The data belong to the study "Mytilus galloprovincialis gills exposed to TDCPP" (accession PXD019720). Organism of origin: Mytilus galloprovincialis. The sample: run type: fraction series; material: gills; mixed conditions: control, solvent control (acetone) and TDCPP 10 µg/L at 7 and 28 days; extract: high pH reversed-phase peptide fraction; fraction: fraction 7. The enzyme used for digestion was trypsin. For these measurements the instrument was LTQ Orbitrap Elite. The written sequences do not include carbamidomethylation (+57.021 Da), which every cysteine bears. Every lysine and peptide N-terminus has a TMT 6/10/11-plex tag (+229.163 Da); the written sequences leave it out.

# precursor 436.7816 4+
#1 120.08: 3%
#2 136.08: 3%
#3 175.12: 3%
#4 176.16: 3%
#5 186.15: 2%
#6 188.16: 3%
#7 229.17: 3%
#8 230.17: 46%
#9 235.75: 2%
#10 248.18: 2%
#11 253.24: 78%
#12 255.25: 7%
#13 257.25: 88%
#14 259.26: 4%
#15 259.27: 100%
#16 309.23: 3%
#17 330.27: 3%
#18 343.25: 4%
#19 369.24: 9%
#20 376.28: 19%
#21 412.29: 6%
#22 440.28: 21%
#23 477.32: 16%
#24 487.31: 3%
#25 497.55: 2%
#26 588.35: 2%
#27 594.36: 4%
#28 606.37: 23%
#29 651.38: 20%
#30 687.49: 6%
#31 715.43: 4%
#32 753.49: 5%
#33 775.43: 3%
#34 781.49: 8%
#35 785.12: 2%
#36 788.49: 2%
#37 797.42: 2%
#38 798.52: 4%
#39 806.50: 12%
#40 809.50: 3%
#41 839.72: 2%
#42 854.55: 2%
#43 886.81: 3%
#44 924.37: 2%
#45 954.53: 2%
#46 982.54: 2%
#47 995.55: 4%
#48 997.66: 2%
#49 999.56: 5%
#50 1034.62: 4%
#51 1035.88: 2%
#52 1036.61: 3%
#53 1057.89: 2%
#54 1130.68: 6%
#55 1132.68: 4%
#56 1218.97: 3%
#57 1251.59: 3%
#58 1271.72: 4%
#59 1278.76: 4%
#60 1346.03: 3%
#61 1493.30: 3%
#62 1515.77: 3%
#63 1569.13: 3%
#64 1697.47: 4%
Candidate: RAPGGIKETK
Est. probability: 90%
Modifications: only the fixed ones
Calculated mass: 1743.0975 Da
Explained intensity: 27%
Backbone bonds with an ion: 4 of 9
Organism: Mytilus galloprovincialis
Neutral mass: 1743.097 Da
Residues the ladder does not order: R1-I6
Assignments:
#1 120.08: 3% <?>
#2 136.08: 3% <?>
#3 175.12: 3% <?>
#4 176.16: 3% <?>
#5 186.15: 2% <?>
#6 188.16: 3% <?>
#7 229.17: 3% <?>
#8 230.17: 46% <intact tag>
#9 235.75: 2% <?>
#10 248.18: 2% <?>
#11 253.24: 78% <?>
#12 255.25: 7% <?>
#13 257.25: 88% <?>
#14 259.26: 4% <?>
#15 259.27: 100% <?>
#16 309.23: 3% <?>
#17 330.27: 3% <?>
#18 343.25: 4% <?>
#19 369.24: 9% <?>
#20 376.28: 19% <y1>
#21 412.29: 6% <?>
#22 440.28: 21% <b2-NH3>
#23 477.32: 16% <y2>
#24 487.31: 3% <?>
#25 497.55: 2% <?>
#26 588.35: 2% <y3-H2O>
#27 594.36: 4% <b4-NH3>
#28 606.37: 23% <y3>
#29 651.38: 20% <b5-NH3>
#30 687.49: 6% <?>
#31 715.43: 4% <?>
#32 753.49: 5% <a6>
#33 775.43: 3% <?>
#34 781.49: 8% <b6>
#35 785.12: 2% <?>
#36 788.49: 2% <?>
#37 797.42: 2% <?>
#38 798.52: 4% <?>
#39 806.50: 12% <?>
#40 809.50: 3% <?>
#41 839.72: 2% <?>
#42 854.55: 2% <?>
#43 886.81: 3% <?>
#44 924.37: 2% <?>
#45 954.53: 2% <?>
#46 982.54: 2% <?>
#47 995.55: 4% <?>
#48 997.66: 2% <?>
#49 999.56: 5% <?>
#50 1034.62: 4% <?>
#51 1035.88: 2% <?>
#52 1036.61: 3% <?>
#53 1057.89: 2% <?>
#54 1130.68: 6% <?>
#55 1132.68: 4% <?>
#56 1218.97: 3% <?>
#57 1251.59: 3% <?>
#58 1271.72: 4% <?>
#59 1278.76: 4% <?>
#60 1346.03: 3% <?>
#61 1493.30: 3% <?>
#62 1515.77: 3% <?>
#63 1569.13: 3% <?>
#64 1697.47: 4% <?>